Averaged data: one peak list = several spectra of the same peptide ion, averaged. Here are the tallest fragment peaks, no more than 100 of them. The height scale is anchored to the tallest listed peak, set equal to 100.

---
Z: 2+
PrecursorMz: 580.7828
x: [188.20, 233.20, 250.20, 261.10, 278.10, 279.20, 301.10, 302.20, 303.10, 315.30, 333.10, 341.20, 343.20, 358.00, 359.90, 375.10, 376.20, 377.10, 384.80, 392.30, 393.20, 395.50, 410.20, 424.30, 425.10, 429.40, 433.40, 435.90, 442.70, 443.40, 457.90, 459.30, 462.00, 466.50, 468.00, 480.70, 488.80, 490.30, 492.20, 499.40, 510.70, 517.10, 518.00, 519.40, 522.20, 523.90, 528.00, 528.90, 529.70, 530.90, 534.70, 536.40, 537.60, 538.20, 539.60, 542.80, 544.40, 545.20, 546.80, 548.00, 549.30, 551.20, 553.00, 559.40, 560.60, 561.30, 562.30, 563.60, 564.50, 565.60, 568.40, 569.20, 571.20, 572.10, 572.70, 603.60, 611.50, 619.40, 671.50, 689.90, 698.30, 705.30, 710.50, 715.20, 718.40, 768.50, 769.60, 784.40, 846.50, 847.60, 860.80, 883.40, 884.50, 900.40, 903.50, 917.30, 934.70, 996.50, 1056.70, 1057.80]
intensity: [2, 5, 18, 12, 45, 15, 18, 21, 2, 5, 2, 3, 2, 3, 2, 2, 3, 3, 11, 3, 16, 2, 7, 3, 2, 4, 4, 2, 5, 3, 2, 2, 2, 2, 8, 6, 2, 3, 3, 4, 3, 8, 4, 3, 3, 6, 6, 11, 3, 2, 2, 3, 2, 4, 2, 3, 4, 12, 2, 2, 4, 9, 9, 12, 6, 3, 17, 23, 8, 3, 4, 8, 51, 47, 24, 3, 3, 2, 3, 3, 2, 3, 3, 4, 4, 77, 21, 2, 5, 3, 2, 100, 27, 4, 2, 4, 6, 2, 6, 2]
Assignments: 315.30: y3; 443.40: y4; 671.50: y6; 768.50: y7; 384.80: y7^2+; 883.40: y8; 278.10: b2; 393.20: b3; 490.30: b4; 619.40: b5; 718.40: b6; 846.50: b7; 917.30: b8; 261.10: b2-17; 375.10: b3-18; 376.20: b3-17; 900.40: b8-17; 996.50: b9-18; 250.20: a2; 572.70: precursor-17^2+; 769.60: y7 iso1; 847.60: b7 iso1; 884.50: y8 iso1
Ranked matches:
#1 NYDPEVQAPK (prob. 99%)
Calculated mass: 1159.5510 Da
Share of listed intensity explained: 45%
Protein: Pre-mRNA-splicing factor cwf18 (cwf18, Q9UU80)
Protein positions: 43-52
Taxon: Schizosaccharomyces pombe

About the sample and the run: The specimen is from Schizosaccharomyces pombe. The experiment used CID for fragmentation. Fragment tolerance: 0.5 m/z.